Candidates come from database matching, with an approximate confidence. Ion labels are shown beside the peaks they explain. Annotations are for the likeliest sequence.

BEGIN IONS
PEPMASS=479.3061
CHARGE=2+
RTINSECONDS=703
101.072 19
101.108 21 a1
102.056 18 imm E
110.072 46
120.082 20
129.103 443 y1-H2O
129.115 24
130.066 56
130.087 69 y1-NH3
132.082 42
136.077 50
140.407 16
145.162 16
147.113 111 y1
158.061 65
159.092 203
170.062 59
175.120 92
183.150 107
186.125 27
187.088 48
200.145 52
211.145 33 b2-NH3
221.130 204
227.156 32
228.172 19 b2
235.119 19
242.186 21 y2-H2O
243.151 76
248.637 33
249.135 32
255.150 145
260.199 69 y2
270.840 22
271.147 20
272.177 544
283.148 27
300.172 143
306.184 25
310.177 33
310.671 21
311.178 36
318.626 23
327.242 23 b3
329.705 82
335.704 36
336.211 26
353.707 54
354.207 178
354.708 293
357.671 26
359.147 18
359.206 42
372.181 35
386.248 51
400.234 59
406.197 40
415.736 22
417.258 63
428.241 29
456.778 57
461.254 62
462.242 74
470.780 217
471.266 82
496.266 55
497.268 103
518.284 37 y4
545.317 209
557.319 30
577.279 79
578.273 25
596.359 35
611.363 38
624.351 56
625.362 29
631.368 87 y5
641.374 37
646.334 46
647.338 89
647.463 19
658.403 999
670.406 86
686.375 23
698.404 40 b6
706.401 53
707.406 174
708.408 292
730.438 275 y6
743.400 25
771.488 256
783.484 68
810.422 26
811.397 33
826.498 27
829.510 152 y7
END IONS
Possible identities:
1. KVVIEEIK - 0.90
Modified residues: none; Elemental formula: C44H80N10O13; Calculated monoisotopic mass: 956.5906 Da; Error: +7.3 ppm; Share of listed intensity explained: 17%; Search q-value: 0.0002; Source protein: Mitochondrial-processing peptidase subunit beta (DEACI_0968, A0A8S0W9E5); Protein positions: 121-128; Species: Acididesulfobacillus acetoxydans; Precursor neutral mass: 956.598 Da; Order not fixed by the main ion series: none
Probable co-eluting peptide: WIIQNKR/2 at m/z 479.29, with 175.120 [y1], 300.172 [b2], 417.258 [y3], 545.317 [y4], 658.403 [y5], 771.488 [y6]

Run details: Taxon: Acididesulfobacillus acetoxydans. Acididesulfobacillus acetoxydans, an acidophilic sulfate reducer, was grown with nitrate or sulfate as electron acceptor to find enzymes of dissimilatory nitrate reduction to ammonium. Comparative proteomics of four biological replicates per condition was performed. enzyme=trypsin. The fragmentation method was HCD, and the measurements were made on Orbitrap Exploris 480.